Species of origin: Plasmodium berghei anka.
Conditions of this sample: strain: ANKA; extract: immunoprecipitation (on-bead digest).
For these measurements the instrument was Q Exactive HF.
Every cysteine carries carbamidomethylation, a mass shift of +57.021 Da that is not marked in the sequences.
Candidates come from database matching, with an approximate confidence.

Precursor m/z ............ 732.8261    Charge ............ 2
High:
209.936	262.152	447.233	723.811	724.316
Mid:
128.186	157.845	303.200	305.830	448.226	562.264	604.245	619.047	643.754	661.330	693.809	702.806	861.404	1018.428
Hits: no peptide assigned